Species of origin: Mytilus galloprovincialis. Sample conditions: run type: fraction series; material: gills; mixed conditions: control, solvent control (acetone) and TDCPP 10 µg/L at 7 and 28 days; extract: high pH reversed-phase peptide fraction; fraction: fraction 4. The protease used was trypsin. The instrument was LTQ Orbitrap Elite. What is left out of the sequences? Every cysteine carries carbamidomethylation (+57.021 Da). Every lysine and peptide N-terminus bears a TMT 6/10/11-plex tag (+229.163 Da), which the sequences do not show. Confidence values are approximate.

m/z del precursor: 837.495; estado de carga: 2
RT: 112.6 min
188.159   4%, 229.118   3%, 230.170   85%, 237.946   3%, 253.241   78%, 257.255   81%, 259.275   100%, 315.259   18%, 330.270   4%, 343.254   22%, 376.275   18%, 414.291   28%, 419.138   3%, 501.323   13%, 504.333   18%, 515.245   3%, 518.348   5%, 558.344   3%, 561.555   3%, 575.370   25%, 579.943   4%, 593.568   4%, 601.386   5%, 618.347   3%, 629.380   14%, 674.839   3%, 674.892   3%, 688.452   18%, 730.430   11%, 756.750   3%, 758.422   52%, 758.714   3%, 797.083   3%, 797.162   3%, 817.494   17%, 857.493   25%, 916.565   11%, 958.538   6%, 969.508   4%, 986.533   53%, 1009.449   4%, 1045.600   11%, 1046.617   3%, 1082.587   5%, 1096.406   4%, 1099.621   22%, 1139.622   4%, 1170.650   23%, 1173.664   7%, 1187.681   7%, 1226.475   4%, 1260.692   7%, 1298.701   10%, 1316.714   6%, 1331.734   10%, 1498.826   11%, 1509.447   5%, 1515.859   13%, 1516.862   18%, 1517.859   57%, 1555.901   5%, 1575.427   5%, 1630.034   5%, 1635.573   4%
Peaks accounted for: 230.170: cleaved tag, 986.533: b7, 758.422: b5, 414.291: b2, 857.493: b6, 575.370: y3, 1170.650: b9, 343.254: b1, 1099.621: b8, 504.333: y2, 688.452: y4, 376.275: y1, 315.259: a1, 817.494: y5, 629.380: b4, 501.323: b3, 730.430: a5, 1045.600: y7, 916.565: y6, 1331.734: y10, 1298.701: b10, 1260.692: y9, 1173.664: y8, 958.538: a7, 1082.587: b8-NH3, 601.386: a4, 969.508: b7-NH3, 558.344: y3-NH3, 229.118: internal EV
Peptide: LASQEVELAQK, probability 99%
Bonds covered: 10 of 10; Measured neutral mass: 1672.975 Da; Residues whose order the peaks leave open: none